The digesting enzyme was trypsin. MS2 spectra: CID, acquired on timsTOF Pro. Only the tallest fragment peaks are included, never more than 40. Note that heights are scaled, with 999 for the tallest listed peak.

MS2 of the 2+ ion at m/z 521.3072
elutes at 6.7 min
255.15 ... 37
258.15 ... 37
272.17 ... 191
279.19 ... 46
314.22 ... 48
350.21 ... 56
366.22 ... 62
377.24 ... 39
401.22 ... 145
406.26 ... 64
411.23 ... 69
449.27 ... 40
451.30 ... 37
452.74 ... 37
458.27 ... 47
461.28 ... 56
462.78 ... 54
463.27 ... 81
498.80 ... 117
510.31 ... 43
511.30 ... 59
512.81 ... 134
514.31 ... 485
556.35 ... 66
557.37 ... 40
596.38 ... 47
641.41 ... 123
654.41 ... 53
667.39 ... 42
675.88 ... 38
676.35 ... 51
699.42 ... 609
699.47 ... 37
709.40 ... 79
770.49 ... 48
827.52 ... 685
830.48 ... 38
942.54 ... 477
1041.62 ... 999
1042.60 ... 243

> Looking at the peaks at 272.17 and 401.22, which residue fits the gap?
gap=129.05; residue=glutamate (E); residue mass=129.04

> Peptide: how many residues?
A total of 8 residues.

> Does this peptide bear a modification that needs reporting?
Yes (carbamidomethylation on K4).

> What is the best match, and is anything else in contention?
1. VDKK[Carbamidomethyl]IEPR - very likely, 90%

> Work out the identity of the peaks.
y2 at 272.17 | y3 at 401.22 | y4 at 514.31 | y5 at 699.42 | y5(2+) at 350.21 | y6 at 827.52 | y7 at 942.54 | b5 at 641.41 | y2-NH3 at 255.15 | y7-H2O(2+) at 462.78 | y7-NH3(2+) at 463.27 | b4-H2O at 510.31 | b4-NH3 at 511.30 | p at 1041.62

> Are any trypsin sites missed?
1 left uncut: after K3.